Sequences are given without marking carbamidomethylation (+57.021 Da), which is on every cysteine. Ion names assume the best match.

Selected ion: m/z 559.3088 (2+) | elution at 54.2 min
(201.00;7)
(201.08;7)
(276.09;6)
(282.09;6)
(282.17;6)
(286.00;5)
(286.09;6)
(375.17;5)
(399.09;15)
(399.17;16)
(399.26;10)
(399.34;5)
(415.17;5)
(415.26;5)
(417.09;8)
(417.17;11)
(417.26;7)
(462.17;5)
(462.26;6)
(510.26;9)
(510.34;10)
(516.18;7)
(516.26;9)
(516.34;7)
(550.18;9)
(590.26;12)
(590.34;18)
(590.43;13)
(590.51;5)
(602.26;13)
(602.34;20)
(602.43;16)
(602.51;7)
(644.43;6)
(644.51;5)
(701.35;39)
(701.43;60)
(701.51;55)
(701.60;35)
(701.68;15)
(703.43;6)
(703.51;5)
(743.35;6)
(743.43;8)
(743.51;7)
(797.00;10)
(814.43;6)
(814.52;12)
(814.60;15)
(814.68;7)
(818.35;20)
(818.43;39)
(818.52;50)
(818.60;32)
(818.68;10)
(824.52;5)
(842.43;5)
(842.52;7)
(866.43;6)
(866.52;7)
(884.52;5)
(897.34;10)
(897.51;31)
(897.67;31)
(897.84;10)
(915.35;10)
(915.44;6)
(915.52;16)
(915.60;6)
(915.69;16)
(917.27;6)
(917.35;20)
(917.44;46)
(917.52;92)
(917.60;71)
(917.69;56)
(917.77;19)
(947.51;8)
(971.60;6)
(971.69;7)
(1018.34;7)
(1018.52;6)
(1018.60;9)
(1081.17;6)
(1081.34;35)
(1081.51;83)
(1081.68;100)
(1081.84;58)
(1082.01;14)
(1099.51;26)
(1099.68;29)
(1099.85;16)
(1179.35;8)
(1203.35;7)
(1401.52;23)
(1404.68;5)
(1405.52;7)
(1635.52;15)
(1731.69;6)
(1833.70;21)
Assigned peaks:
ion	m/z
b3-H2O+	286.09
y3+	375.17
b4-H2O+	399.17
b4+	417.17
b5+	516.26
prec-H2O++	550.18
y5+	602.34
b6+	644.43
y6+	701.43
b7+	743.43
y7+	814.60
b8-H2O+	824.52
b8+	842.52
y8+	915.69
b9+	971.69
Sequence: DSTIVQVVEK
Estimated probability: 90%
PTMs: none; Calculated mass: 1116.6027 Da; Error: +0.4 ppm; Matched intensity: 12%; Order taken from the database: D1-S2

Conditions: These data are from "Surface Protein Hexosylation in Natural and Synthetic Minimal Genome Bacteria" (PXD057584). The study's record names Mycoplasmoides genitalium G37 and Mycoplasma mycoides subsp. capri str. GM12. Experimental condition: strain: JCVI-Syn3A; material: membrane-enriched cell fraction; genotype: synthetic minimal genome; medium: SP4 medium with 3 mg/mL maltose; time: stationary phase; extract: trypsin/Lys-C digest, C18 cleanup. For digestion, trypsin was used. Instrument: LTQ Orbitrap Velos Pro. Fragment m/z values are accurate only to about 0.5.